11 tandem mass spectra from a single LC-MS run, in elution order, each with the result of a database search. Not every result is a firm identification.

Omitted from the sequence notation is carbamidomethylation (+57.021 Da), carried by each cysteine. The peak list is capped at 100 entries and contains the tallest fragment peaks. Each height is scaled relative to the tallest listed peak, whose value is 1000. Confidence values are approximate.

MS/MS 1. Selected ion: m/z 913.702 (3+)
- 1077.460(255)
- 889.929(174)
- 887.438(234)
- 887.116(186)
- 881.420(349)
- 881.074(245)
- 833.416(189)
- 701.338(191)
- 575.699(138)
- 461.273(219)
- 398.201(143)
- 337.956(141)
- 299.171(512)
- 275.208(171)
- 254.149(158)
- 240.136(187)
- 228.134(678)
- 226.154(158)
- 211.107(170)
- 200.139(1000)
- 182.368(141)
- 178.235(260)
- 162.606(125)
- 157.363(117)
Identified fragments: a2 200.139, b2-NH3 211.107, int KP 226.154, b2 228.134, b5-NH3^2+ 254.149, y2 275.208, b3 299.171, y4 461.273, y9 1077.460
Candidate: NLAKPGVTSTS[Phospho]DS[Phospho]EDEDDQEGEKK
Confidence: 15%
Also possible: NLAKPGVTS[Phospho]TSDS[Phospho]EDEDDQEGEKK 15%; NLAKPGVTS[Phospho]TS[Phospho]DSEDEDDQEGEKK 15%; NLAKPGVT[Phospho]STSDS[Phospho]EDEDDQEGEKK 5%
These differ only in where the modification sits.

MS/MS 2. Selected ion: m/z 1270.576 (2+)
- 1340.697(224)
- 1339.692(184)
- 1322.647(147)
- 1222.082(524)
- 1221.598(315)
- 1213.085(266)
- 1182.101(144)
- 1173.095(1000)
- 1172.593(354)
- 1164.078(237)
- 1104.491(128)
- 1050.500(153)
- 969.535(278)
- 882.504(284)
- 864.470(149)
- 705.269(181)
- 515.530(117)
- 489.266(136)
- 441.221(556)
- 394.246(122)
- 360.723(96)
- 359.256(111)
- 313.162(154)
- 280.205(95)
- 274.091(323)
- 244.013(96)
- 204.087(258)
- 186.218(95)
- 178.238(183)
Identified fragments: b3-H3PO4 313.162, int PPAK 394.246, b4-H3PO4 441.221, y4 489.266, b6-H3PO4 705.269, y8 882.504, y9 969.535, parent-H3PO4^2+ 1221.598, y13-NH3 1322.647, y13 1339.692, y13 isotope 1340.697
Candidate: RSS[Phospho]QPS[Phospho]PTTVPASDSPPAKQDVK
Confidence: 65%
Also possible: RS[Phospho]SQPS[Phospho]PTTVPASDSPPAKQDVK 20%
These differ only in where the modification sits.

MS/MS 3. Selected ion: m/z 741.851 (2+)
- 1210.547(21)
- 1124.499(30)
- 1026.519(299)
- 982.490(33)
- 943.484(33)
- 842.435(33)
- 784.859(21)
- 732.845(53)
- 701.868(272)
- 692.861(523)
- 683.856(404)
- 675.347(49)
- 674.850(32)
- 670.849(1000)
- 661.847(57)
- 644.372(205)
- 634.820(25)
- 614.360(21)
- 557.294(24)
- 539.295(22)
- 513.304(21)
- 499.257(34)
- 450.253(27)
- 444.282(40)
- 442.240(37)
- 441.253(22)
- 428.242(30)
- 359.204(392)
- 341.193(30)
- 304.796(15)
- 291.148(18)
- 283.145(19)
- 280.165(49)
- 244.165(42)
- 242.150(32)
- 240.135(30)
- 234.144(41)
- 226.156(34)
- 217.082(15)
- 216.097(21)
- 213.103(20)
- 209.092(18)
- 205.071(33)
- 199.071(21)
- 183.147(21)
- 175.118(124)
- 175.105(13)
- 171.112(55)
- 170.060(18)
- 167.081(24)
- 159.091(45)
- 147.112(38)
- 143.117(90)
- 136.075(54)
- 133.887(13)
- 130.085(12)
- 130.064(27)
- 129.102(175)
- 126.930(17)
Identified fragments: a2 143.117, b2 171.112, y1 175.118, b3 242.150, y3-H2O 341.193, y3 359.204, y4-H3PO4 442.240, y8-H3PO4^2+ 450.253, parent-H3PO4^2+ 692.861, parent-H2O^2+ 732.845, b8 842.435, b9 943.484, b10-H3PO4 1026.519, b10 1124.499
Candidate: GLAEDVTRTT[Phospho]PSR
Confidence: 99%
Also possible: nothing close
PTMs: phosphorylation on T10; Chemical formula: C57H100N19O25P; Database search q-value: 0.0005; Protein's organism: Mus musculus

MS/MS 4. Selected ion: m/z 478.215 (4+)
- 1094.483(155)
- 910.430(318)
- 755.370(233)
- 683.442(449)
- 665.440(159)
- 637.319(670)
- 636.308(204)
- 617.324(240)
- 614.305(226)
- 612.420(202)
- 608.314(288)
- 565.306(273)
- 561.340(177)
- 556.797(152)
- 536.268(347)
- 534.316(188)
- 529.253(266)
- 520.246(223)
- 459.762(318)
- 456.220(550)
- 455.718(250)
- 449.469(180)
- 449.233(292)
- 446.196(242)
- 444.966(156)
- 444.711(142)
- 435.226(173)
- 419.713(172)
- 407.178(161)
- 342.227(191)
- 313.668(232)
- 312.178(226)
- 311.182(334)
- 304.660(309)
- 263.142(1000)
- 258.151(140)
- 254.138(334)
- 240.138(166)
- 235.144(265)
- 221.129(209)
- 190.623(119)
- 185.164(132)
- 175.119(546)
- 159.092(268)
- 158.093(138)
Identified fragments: y1-NH3 158.093, immonium W 159.092, y1 175.119, y2 312.178, y3 449.233, y7^2+ 455.718, b4-H3PO4 456.220, y8-H2O^2+ 520.246, y8^2+ 529.253, y4 536.268, y5 637.319, b7-H3PO4 755.370, y7 910.430
Candidate: RTES[Phospho]PTTFSWTSHHR
Confidence: 90%
Also possible: RT[Phospho]ESPTTFSWTSHHR 5%
These differ only in where the modification sits.
PTMs: phosphorylation on S4; Chemical formula: C79H117N26O28P; Protein's organism: Mus musculus

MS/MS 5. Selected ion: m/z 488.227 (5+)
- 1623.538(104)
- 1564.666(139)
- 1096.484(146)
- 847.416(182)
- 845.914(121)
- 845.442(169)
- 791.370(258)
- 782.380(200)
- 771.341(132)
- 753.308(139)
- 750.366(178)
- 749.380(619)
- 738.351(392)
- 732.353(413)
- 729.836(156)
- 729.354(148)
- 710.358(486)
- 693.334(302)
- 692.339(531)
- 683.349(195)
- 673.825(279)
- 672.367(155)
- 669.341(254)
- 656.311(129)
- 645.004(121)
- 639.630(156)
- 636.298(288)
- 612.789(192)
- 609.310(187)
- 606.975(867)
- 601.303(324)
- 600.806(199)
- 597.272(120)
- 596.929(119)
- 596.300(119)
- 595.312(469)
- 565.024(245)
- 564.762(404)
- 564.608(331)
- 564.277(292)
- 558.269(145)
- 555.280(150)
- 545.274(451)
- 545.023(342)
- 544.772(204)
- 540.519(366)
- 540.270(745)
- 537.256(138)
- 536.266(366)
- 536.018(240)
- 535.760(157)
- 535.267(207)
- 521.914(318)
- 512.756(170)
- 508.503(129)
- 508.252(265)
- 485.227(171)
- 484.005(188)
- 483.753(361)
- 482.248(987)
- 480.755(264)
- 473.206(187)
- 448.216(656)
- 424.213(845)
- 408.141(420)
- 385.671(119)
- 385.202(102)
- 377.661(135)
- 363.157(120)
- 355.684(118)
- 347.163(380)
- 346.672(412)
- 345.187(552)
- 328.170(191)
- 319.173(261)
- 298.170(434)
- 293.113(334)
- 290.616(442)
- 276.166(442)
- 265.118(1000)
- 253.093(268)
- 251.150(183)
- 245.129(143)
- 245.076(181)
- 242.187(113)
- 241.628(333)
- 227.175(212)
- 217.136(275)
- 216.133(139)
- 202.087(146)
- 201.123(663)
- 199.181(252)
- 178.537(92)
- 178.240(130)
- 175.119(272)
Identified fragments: y1 175.119, y4-H3PO4^2+ 241.628, a2 265.118, y2 276.166, y4^2+ 290.616, b2 293.113, y5-H3PO4^2+ 298.170, y3-H3PO4 345.187, y5^2+ 347.163, y6-H3PO4^2+ 355.684, b3 408.141, b7-NH3^2+ 424.213, y7^2+ 473.206, y8-H3PO4^2+ 480.755, y4-H3PO4 482.248, int QELH 508.252, y9-H3PO4^2+ 545.274, y14^3+ 596.929, y10-H3PO4^2+ 609.310, y15^3+ 639.630, y11-H3PO4^2+ 673.825, y6-H3PO4 710.358, b12-NH3^2+ 738.351, y14-H3PO4^2+ 845.914, b7-NH3 847.416
Candidate: YEDIKSKEEQELHDIHS[Phospho]TR
Confidence: 95%
Also possible: nothing close
PTMs: phosphorylation on S17; Chemical formula: C100H158N29O40P; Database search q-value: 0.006; Protein's organism: Mus musculus

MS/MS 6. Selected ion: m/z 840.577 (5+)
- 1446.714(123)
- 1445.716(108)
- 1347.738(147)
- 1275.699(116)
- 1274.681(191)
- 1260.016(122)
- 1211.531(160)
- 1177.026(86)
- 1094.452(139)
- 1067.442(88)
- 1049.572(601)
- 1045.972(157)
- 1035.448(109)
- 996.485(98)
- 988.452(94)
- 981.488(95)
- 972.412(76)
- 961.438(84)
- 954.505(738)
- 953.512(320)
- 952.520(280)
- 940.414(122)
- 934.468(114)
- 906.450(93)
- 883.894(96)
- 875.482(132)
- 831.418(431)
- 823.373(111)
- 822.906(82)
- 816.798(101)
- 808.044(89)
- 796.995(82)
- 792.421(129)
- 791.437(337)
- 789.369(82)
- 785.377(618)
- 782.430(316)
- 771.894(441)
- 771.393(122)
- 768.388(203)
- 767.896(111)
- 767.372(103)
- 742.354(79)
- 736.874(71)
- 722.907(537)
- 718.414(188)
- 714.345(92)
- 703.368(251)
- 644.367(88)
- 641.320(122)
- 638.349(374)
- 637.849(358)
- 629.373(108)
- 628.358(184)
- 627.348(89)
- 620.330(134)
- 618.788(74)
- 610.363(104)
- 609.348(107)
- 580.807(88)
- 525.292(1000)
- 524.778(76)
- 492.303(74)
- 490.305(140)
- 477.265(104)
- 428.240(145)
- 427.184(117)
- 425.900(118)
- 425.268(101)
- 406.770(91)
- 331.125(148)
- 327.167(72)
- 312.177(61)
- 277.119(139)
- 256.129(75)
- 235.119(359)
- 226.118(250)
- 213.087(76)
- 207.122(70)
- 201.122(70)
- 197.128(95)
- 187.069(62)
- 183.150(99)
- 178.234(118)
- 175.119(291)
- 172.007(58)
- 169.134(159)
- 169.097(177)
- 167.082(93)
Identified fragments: y1 175.119, int PAS 256.129, y2 312.177, int PASA 327.167, b4 331.125, y3 425.268, int PVDD 427.184, y7^2+ 428.240, y9^2+ 525.292, y10-NH3^2+ 580.807, y11^2+ 637.849, y11^2+ isotope 638.349, y5-NH3 644.367, y12^2+ 703.368, b8 714.345, y6 718.414, b9-H2O 767.372, y13^2+ 767.896, b9 785.377, b23^3+ 796.995, y8 952.520, b11 981.488, b20-H3PO4^2+ 988.452, y9 1049.572, b13 1211.531, y11 1274.681
Candidate: GSGEKPASAPVDDTES[Phospho]LHSQGEEEFEMPQPPHGHVLHR
Confidence: 35%
Also possible: GSGEKPASAPVDDT[Phospho]ESLHSQGEEEFEMPQPPHGHVLHR 30%; GSGEKPASAPVDDTESLHS[Phospho]QGEEEFEMPQPPHGHVLHR 25%
These differ only in where the modification sits.

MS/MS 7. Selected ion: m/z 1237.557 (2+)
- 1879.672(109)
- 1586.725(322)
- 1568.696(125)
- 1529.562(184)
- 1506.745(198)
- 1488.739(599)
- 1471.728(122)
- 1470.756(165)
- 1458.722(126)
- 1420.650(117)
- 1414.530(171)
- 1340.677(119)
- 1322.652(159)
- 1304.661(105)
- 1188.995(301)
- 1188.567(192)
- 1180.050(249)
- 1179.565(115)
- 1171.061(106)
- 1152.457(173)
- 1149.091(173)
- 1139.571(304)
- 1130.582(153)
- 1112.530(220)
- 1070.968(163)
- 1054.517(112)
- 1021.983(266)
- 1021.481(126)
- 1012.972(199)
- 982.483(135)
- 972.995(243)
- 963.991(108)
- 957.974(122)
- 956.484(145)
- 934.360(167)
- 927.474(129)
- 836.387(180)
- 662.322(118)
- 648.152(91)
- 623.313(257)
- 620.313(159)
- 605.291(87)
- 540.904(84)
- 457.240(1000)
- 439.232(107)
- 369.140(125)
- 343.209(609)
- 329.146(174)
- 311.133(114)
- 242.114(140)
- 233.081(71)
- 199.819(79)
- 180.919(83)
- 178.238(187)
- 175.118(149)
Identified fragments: y1 175.118, int PGS 242.114, int PGSS 329.146, y3 343.209, int PGSSK 457.240, y8-H3PO4 836.387, y8 934.360, b10-H3PO4 956.484, y19-H3PO4^2+ 1021.983, y19^2+ 1070.968, y10-H3PO4 1112.530, parent-H3PO4^2+ 1188.567, y12 1420.650, y14-H3PO4 1586.725
Candidate: GLYPGSSKPS[Phospho]PIYISSYSS[Phospho]PAR
Confidence: 50%
Also possible: GLYPGSS[Phospho]KPSPIYISSYSS[Phospho]PAR 20%; GLYPGS[Phospho]SKPSPIYISSYSS[Phospho]PAR 5%
These differ only in where the modification sits.

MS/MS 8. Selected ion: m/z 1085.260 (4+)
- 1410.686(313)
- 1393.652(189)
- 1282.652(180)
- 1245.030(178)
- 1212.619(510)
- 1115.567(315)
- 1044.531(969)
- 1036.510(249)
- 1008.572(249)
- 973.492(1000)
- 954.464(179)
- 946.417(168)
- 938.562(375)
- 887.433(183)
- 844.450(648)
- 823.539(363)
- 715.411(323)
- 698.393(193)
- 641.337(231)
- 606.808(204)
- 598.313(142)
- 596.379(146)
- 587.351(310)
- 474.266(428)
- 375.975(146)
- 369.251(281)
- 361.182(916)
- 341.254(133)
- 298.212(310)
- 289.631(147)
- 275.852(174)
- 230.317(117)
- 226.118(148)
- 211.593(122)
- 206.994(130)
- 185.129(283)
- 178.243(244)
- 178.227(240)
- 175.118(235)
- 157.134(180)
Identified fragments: a2 157.134, y1 175.118, b2 185.129, b3 298.212, a4 341.254, y3 361.182, b4 369.251, y4 474.266, y5 587.351, b6 596.379, y11^2+ 606.808, y6 715.411, b8 823.539, y7 844.450, b9 938.562, y8 973.492, y9 1044.531, y10 1115.567, y11 1212.619, y13-H3PO4 1410.686
Candidate: IALALNKVDGPDVALKDS[Phospho]DQVAQSDGEES[Phospho]PAAEEQLLGER
Confidence: 45%
Also possible: IALALNKVDGPDVALKDSDQVAQS[Phospho]DGEES[Phospho]PAAEEQLLGER 40%; IALALNKVDGPDVALKDS[Phospho]DQVAQS[Phospho]DGEESPAAEEQLLGER 5%
These differ only in where the modification sits.
Protein's organism: Mus musculus

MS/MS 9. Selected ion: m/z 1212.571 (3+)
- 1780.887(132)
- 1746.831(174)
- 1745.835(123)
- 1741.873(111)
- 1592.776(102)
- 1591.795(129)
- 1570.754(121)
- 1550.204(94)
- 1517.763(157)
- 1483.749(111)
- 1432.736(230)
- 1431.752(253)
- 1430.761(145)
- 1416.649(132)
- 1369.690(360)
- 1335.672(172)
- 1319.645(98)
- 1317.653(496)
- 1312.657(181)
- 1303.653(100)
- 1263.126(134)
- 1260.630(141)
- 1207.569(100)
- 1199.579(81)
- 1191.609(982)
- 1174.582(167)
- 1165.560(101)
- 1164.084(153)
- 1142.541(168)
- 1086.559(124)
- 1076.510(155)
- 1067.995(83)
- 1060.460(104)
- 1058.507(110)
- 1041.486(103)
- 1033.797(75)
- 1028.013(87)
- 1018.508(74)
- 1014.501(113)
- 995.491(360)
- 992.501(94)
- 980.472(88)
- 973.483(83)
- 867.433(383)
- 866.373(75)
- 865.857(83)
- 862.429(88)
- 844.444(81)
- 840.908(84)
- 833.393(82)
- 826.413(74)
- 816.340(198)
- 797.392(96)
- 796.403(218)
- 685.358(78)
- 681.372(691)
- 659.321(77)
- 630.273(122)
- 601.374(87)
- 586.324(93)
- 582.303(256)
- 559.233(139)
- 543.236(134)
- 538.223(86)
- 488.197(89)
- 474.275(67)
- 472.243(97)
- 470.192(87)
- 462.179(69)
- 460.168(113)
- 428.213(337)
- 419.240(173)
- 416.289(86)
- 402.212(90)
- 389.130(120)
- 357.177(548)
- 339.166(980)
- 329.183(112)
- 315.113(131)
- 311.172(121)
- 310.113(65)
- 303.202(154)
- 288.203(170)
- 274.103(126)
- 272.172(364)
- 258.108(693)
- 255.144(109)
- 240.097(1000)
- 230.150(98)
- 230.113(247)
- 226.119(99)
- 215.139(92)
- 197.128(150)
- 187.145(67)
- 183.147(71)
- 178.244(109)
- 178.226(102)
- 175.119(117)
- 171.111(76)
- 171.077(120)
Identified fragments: b2 171.077, int VA 171.111, y1 175.119, int PV 197.128, a3 230.113, b3-H2O 240.097, y2-NH3 255.144, b3 258.108, y2 272.172, int ADS 274.103, int DGH 310.113, a4 329.183, b4-H2O 339.166, b4 357.177, int ADSD 389.130, y3-NH3 402.212, y3 419.240, b5 428.213, int KLDD 472.243, b6 543.236, y4 582.303, b7 630.273, y5 681.372, y6 796.403, b9 816.340, y7 867.433, y8 995.491, y10-NH3 1174.582, y10 1191.609, y11-H3PO4 1260.630, y12-H3PO4 1317.653, y14-H3PO4 1517.763
Candidate: [Acetyl]-AGSVADSDAVVKLDDGHLNNSLGS[Phospho]PVQADVYFPR
Confidence: 95%
Also possible: nothing close
PTMs: acetylation on the N-terminus and phosphorylation on S24; Chemical formula: C154H240N43O57P; Protein's organism: Mus musculus

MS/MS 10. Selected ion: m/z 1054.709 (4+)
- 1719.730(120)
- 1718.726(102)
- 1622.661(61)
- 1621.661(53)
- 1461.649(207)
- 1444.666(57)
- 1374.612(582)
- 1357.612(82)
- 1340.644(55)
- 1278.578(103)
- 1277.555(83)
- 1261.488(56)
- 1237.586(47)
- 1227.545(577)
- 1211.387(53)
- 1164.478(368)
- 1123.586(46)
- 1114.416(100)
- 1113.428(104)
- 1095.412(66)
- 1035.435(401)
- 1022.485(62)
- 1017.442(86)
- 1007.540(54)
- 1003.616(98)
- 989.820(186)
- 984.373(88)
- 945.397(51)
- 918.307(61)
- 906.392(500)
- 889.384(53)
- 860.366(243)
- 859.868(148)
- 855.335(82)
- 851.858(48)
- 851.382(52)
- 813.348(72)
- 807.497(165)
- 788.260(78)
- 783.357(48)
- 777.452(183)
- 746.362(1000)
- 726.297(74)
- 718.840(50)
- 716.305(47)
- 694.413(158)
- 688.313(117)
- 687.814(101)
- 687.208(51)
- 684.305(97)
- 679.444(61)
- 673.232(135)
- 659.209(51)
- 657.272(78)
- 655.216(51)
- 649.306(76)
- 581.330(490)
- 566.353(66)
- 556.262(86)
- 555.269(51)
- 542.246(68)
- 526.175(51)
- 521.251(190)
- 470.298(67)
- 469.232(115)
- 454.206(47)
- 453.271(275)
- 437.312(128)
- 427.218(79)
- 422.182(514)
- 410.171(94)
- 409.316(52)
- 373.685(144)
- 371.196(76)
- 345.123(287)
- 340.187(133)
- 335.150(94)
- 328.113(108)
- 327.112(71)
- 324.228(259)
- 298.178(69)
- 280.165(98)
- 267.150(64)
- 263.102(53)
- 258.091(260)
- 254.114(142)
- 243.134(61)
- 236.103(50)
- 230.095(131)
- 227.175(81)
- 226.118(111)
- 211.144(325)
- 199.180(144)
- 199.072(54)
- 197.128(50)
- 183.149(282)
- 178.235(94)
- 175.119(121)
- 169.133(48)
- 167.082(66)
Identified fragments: int PV-CO 169.133, y1 175.119, int IP-CO 183.149, int PV 197.128, a2 199.180, int IP 211.144, int QP 226.118, b2 227.175, int PC-CO 230.095, int LE 243.134, int PC 258.091, int FD 263.102, int PVT-H2O 280.165, int PVT 298.178, b3 324.228, int PCS-H2O 327.112, y2 335.150, int PLE 340.187, int PCS 345.123, y6^2+ 373.685, a4 409.316, int FFD 410.171, y3 422.182, int PVTE 427.218, b4 437.312, int PLLE 453.271, int PLEE 469.232, y4 521.251, int PVTED 542.246, int PLLEQ 581.330, y5 649.306, int PVTEDD 657.272, b6 679.444, int PCSPLE 684.305, y11^2+ 687.814, y11^2+ isotope 688.313, y6 746.362, b7 807.497, y14^2+ 859.868, y14^2+ isotope 860.366, y7 906.392, b9 1003.616, y8 1035.435, y9 1164.478, y10 1277.555, y11 1374.612, y12 1461.649, y14 1718.726, y14 isotope 1719.730
Candidate: LIPLLEQPVTEDDS[Phospho]EEEFFDAPCSPLEECPQVSCR
Confidence: 65%
Also possible: LIPLLEQPVT[Phospho]EDDSEEEFFDAPCSPLEECPQVSCR 35%
These differ only in where the modification sits.
Protein's organism: Mus musculus

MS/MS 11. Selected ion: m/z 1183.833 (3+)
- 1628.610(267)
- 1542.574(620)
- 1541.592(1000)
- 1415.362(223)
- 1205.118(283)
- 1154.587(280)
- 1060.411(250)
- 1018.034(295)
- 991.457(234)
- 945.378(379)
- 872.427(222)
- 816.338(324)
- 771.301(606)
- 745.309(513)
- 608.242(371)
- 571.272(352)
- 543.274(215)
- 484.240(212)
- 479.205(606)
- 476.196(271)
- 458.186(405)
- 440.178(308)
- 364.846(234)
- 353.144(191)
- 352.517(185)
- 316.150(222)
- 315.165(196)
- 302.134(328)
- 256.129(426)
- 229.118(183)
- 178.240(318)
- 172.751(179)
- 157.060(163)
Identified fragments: b2-H2O 157.060, int DL 229.118, b3-H2O 256.129, int VSD 302.134, int NSL 315.165, int SDL 316.150, b5-H2O 458.186, b5 476.196, y4 479.205, b6-H2O 571.272, y5 608.242, y6 745.309, y14-H3PO4^2+ 771.301, y7 816.338, y8 945.378, y9 1060.411, y14-H3PO4 1541.592, y15-H3PO4 1628.610
Candidate: SSVSDLVNSLTSEM[Oxidation]LMLSPGS[Phospho]EEDEAHEGCSR
Confidence: 90%
Also possible: nothing close
PTMs: oxidation on M14 and phosphorylation on S21; Chemical formula: C138H226N39O62PS3; Protein's organism: Mus musculus

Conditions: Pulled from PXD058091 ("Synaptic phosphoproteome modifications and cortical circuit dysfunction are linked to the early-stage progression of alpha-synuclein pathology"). Sample source (organism): Mus musculus. Conditions of this sample: strain: C57; material: sensorimotor cortex homogenate; treatment: alpha-synuclein preformed fibrils; time: 3 months post-injection; extract: phosphopeptide enrichment (PolyMAC). Enzyme used for proteolysis: trypsin. Mass spectrometer Orbitrap Fusion Lumos, fragmentation HCD.